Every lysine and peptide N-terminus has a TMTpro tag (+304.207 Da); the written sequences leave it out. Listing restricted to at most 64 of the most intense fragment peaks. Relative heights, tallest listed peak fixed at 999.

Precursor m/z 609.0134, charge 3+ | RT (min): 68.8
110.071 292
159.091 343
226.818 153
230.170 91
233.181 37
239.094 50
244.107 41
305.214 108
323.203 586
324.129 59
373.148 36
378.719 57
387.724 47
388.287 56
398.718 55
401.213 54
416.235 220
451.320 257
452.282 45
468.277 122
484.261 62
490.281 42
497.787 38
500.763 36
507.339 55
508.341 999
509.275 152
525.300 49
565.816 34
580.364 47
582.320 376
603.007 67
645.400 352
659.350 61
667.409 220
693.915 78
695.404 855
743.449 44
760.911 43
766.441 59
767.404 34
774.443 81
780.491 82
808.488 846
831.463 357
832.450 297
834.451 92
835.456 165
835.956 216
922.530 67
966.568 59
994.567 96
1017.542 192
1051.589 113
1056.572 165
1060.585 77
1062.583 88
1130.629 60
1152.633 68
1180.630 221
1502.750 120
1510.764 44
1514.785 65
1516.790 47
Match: YGGLLWGEHGK [99%]
Mods: only the fixed ones
Error: +0.2 ppm
Intensity explained: 75%
Bond coverage: 10 of 10
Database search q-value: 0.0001
Order taken from the database: none
Fragment matches: 110.071 imm(H), 159.091 imm(W), 244.107 int(WG), 305.214 cleaved tag, 323.203 y3^2, 324.129 int(GEH), 373.148 int(WGE), 378.719 y4-H2O^2, 387.724 y4^2, 416.235 y5^2, 451.320 y1, 468.277 b1, 500.763 y6-NH3^2, 508.341 y2, 509.275 y6^2, 525.300 b2, 565.816 y7^2, 582.320 b3, 603.007 precursor-H2O^3, 645.400 y3, 659.350 b9^2, 667.409 a4, 695.404 b4, 774.443 y4, 780.491 a5, 808.488 b5, 831.463 y5, 966.568 a6, 994.567 b6, 1017.542 y6, 1051.589 b7, 1130.629 y7, 1152.633 a8, 1180.630 b8

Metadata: Digestion of the proteins employed trypsin. Data were collected on Orbitrap Fusion Lumos.